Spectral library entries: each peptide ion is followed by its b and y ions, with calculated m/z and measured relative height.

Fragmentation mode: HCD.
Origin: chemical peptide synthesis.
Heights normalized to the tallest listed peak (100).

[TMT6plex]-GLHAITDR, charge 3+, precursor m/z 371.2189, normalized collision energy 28
175.119	24	y1
269.171	100	b3++
287.192	10	b1
290.146	3	y2
304.690	26	b4++
356.690	7	y6++
361.232	3	b5++
391.194	37	y3
400.276	74	b2
469.269	2	b7++
504.278	34	y4
537.335	11	b3
575.315	33	y5
608.372	4	b4

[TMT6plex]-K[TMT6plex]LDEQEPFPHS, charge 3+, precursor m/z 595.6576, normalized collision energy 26
243.109	9	y2
294.218	2	b1++
340.162	48	y3
350.760	2	b2++
408.273	23	b3++
472.794	5	b4++
487.230	1	y4
536.824	11	b5++
584.283	9	y5
601.345	85	b6++
649.871	27	b7++
723.406	100	b8++
771.932	1	b9++
970.427	1	y8
1201.683	1	b6

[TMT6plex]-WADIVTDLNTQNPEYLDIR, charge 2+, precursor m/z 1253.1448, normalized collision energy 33
175.119	13	y1
288.203	100	y2
403.230	5	y3
416.250	19	b1
487.287	13	b2
516.314	3	y4
602.314	60	b3
679.377	8	y5
715.398	21	b4
814.466	17	b5
905.473	10	y7
915.514	4	b6
1019.516	4	y8
1030.541	17	b7
1143.625	4	b8
1147.574	3	y9
1248.622	3	y10
1257.668	4	b9
1358.715	1	b10
1362.665	3	y11
1475.749	6	y12
1486.774	1	b11
1590.776	1	y13
1600.817	3	b12
1691.823	3	y14
1790.892	1	y15

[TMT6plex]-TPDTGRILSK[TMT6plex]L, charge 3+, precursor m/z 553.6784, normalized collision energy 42
132.102	1	y1
331.218	53	b1
428.271	1	b2
429.238	16	b6++
479.834	2	y6++
485.780	2	b7++
489.360	13	y2
508.345	4	y7++
543.298	70	b3
558.869	100	y8++
576.392	44	y3
585.838	2	b9++
616.382	3	y9++
644.345	7	b4
664.909	24	y10++
689.476	27	y4
701.367	5	b5
802.560	12	y5
1170.668	2	b9

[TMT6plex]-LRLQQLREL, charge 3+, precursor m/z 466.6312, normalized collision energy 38
132.102	29	y1
250.181	41	b2++
261.145	2	y2
306.723	5	b3++
343.254	44	b1
370.753	34	b4++
393.727	1	y6++
417.246	45	y3
434.782	100	b5++
491.324	52	b6++
528.320	11	y8++
530.330	43	y4
612.439	10	b3
658.388	32	y5
740.498	1	b4
786.447	16	y6
868.557	4	b5
899.531	11	y7
981.641	1	b6

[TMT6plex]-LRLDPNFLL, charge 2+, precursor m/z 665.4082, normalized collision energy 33
132.102	1	y1
245.186	9	y2
364.237	100	b4++
392.254	1	y3
469.785	19	b6++
499.355	2	b2
543.319	75	b7++
599.861	81	b8++
603.350	22	y5
727.466	50	b4
938.562	8	b6
1085.630	11	b7
1198.715	1	b8

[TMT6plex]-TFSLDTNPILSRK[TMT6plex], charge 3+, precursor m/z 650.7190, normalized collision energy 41
266.692	4	y2++
310.208	5	y3++
331.218	61	b1
366.750	7	y4++
376.276	69	y1
423.292	1	y5++
471.819	55	y6++
478.286	35	b2
528.840	12	y7++
532.377	4	y2
565.318	64	b3
579.364	84	y8++
619.409	15	y3
636.877	8	y9++
678.402	32	b4
693.419	8	y10++
732.493	20	y4
736.935	15	y11++
787.941	6	b12++
793.429	100	b5
810.470	22	y12++
845.577	8	y5
894.477	27	b6
942.630	42	y6
1008.520	51	b7
1056.673	10	y7
1105.573	2	b8
1157.720	13	y8
1218.657	2	b9
1272.747	13	y9
1331.741	1	b10
1385.831	5	y10
1418.773	1	b11
1472.863	6	y11
1619.932	4	y12

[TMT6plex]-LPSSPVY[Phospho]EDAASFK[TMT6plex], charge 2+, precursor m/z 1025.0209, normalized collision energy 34
343.254	100	b1
376.276	22	y1
440.307	3	b2
523.344	11	y2
527.339	12	b3
610.376	18	y3
614.371	22	b4
681.413	9	y4
718.339	10	y10++
752.450	25	y5
761.855	3	y11++
810.492	3	b6
853.897	16	y13++
867.477	7	y6
996.520	4	y7
1053.522	1	b7
1182.565	1	b8
1239.550	3	y8
1297.591	4	b9
1435.671	6	y10
1522.703	2	y11
1706.788	5	y13

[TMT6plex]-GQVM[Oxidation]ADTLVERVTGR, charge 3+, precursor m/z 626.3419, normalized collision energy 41
175.119	46	y1
232.140	7	y2
287.192	11	b1
294.682	21	y5++
333.188	8	y3
359.204	4	y6++
408.738	2	y7++
415.250	44	b2
432.257	16	y4
465.280	16	y8++
514.319	40	b3
515.804	100	y9++
573.317	4	y10++
588.358	4	y5
608.836	11	y11++
661.354	5	b4
732.391	2	b5
816.469	2	y7
847.418	5	b6
929.553	2	y8
1030.600	3	y9